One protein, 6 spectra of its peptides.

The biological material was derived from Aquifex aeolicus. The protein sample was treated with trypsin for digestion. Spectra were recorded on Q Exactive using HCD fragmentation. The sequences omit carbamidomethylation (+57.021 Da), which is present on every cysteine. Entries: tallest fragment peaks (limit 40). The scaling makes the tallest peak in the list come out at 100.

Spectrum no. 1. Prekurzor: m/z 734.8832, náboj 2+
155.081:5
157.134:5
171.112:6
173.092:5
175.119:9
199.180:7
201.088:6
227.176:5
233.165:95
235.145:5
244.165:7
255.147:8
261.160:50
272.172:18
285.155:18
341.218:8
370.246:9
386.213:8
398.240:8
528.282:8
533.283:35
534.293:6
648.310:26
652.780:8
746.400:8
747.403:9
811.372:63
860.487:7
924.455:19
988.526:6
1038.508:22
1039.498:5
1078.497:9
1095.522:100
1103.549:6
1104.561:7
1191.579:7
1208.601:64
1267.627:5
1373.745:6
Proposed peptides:
#1 FIIGNLYDFNPR (confidence 0.99)
Peak labels:
ion	m/z
int. IG	171.112
y1	175.119
int. II-CO	199.180
int. II	227.176
a2	233.165
y2-NH3	255.147
b2	261.160
y2	272.172
int. IGN	285.155
y3	386.213
int. IIGN	398.240
b5-NH3	528.282
y4	533.283
y5	648.310
y6	811.372
y7	924.455
y8	1038.508
y9-NH3	1078.497
y9	1095.522
y10-NH3	1191.579
y10	1208.601

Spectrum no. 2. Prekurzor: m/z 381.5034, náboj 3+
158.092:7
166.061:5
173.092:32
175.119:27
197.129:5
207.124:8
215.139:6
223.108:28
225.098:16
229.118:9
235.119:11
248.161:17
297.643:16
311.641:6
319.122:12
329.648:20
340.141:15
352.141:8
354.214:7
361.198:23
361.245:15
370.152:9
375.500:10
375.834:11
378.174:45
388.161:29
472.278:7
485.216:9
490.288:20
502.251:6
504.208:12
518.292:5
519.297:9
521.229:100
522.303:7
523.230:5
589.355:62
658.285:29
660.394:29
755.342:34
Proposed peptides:
#1 HSYPHCWR (confidence 0.99)
Peak labels:
ion	m/z
y1-NH3	158.092
y1	175.119
int. PH-CO	207.124
b2	225.098
int. PH	235.119
b5^2+	311.641
y4^2+	329.648
y2	361.198
b3-H2O	370.152
parent-H2O^3+	375.500
parent-H2O^3+ 13C	375.834
y5^2+	378.174
b3	388.161
b4	485.216
y3	521.229
y4	658.285
y5	755.342

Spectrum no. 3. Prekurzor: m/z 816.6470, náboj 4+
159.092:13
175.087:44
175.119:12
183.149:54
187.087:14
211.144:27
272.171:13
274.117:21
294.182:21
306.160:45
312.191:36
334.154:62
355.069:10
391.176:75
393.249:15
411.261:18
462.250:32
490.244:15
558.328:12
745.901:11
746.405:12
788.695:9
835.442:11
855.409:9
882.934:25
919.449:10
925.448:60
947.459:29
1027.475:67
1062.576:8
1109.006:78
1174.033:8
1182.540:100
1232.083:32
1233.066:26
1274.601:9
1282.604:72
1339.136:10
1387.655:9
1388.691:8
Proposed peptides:
#1 FWGVPITVFYCENCGEIIKDREVFER (confidence 0.99)
Peak labels:
ion	m/z
immonium W	159.092
y1	175.119
int. PI-CO	183.149
int. PI	211.144
int. PIT-H2O	294.182
a2	306.160
int. PIT	312.191
b2	334.154
b3	391.176
int. VPIT	411.261
a4	462.250
b4	490.244
int. PITVF	558.328
y12^2+	745.901
y12^2+ 13C	746.405
y18^3+	788.695
y6	835.442
y20^3+	855.409
y14^2+	882.934
y22^3+	925.448
y15^2+	947.459
y16^2+	1027.475
y17^2+	1109.006
y18-NH3^2+	1174.033
y18^2+	1182.540
y19^2+	1232.083
y20^2+	1282.604
y21^2+	1339.136
y22^2+	1387.655

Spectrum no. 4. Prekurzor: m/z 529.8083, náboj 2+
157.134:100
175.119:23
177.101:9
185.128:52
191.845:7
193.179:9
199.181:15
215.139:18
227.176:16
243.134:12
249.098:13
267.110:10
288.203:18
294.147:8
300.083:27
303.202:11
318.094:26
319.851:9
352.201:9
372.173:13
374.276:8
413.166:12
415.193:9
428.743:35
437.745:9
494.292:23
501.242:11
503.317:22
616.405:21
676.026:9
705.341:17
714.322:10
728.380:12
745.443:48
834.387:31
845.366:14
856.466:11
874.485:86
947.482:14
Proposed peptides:
#1 ALEEIEKVK (confidence 0.99)
Peak labels:
ion	m/z
a2	157.134
b2	185.128
int. LE-CO	215.139
int. LE	243.134
int. LEE	372.173
y3	374.276
y7-H2O^2+	428.743
y7^2+	437.745
y8^2+	494.292
y4	503.317
y5	616.405
y6	745.443
y7-H2O	856.466
y7	874.485

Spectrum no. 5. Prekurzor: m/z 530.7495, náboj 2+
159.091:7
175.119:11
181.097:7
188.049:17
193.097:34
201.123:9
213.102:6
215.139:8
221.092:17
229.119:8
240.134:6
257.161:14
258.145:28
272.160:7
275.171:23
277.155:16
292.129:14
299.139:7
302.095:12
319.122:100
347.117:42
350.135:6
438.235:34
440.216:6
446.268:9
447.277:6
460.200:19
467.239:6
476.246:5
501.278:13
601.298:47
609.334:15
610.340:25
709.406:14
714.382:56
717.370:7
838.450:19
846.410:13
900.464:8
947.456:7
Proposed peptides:
#1 CWIYYQK (confidence 0.99)
Peak labels:
ion	m/z
immonium W	159.091
y2-H2O	257.161
y2-NH3	258.145
y2	275.171
int. IY	277.155
int. YQ	292.129
a2	319.122
b2	347.117
y3	438.235
int. IYY	440.216
b3	460.200
y4	601.298
y5	714.382
y6	900.464

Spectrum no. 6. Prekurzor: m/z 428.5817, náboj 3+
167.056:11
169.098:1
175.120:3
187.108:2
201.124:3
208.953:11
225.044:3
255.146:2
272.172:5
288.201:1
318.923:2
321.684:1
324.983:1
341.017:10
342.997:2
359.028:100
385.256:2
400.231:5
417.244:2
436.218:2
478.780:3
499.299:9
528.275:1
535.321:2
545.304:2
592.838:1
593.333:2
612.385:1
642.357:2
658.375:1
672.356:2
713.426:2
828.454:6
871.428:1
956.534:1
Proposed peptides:
#1 VDLKDTLNLPR (confidence 0.99)
Peak labels:
ion	m/z
y1	175.120
a2	187.108
y2-NH3	255.146
y2	272.172
y3	385.256
y8^2+	478.780
y4	499.299
y9^2+	535.321
y10^2+	592.838
y5	612.385
b6	672.356
y6	713.426
y7	828.454

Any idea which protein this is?
Isoleucine--tRNA ligase (ileS, O66651).

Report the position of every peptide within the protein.
VDLKDTLNLPR (6-16), HSYPHCWR (414-421), ALEEIEKVK (451-459), FWGVPITVFYCENCGEIIKDREVFER (486-511), FIIGNLYDFNPR (683-694), CWIYYQK (924-930).

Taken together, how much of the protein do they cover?
The covered part amounts to 73 of 956 residues (8%).